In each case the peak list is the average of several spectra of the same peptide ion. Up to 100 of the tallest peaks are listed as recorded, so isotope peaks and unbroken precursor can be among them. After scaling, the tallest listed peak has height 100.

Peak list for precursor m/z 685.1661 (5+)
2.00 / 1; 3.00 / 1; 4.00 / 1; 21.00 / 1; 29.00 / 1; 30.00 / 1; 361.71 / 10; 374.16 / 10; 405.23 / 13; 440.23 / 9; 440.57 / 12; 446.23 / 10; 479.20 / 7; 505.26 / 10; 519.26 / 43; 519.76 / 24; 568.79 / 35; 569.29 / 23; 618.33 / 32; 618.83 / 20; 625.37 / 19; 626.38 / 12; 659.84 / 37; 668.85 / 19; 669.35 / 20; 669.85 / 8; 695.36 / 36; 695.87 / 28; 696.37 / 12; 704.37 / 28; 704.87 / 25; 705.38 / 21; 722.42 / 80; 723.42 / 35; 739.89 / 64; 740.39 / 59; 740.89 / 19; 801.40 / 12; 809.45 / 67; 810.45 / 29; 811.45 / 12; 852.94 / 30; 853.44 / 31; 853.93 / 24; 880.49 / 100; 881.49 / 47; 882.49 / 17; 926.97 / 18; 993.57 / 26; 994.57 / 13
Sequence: HLVAAGHDVHVVTAAPEFVFTTEIASPSLHIR
Posterior probability: 90%
Modifications: none | Formula: C156H241N43O44 | Intensity explained: 96% | Residues whose order the peaks leave open: H1-D8, V9-H10, P16-E17, F18-E23, S28-R32
Peaks accounted for: 361.71 -> y6^2 | 374.16 -> internal-PEF | 405.23 -> y7^2 | 446.23 -> b13^3 | 479.20 -> internal-FTTE | 519.26 -> b10^2 | 519.76 -> b10^2 M+1 | 568.79 -> b11^2 | 569.29 -> b11^2 M+1 | 618.33 -> b12^2 | 618.83 -> b12^2 M+1 | 625.37 -> y5 | 626.38 -> y5 M+1 | 659.84 -> b13-18^2 | 668.85 -> b13^2 | 669.35 -> b13^2 M+1 | 669.85 -> b13^2 M+2 | 695.36 -> b14-18^2 | 695.87 -> b14-18^2 M+1 | 696.37 -> b14-18^2 M+2 | 704.37 -> b14^2 | 704.87 -> b14^2 M+1 | 705.38 -> b14^2 M+2 | 722.42 -> y6 | 723.42 -> y6 M+1 | 739.89 -> b15^2 | 740.39 -> b15^2 M+1 | 740.89 -> b15^2 M+2 | 801.40 -> b8 | 809.45 -> y7 | 810.45 -> y7 M+1 | 811.45 -> y7 M+2 | 852.94 -> b17^2 | 853.44 -> b17^2 M+1 | 853.93 -> b17^2 M+2 | 880.49 -> y8 | 881.49 -> y8 M+1 | 882.49 -> y8 M+2 | 993.57 -> y9 | 994.57 -> y9 M+1

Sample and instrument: The sample under study is from Zea mays. Acquired with CID fragmentation.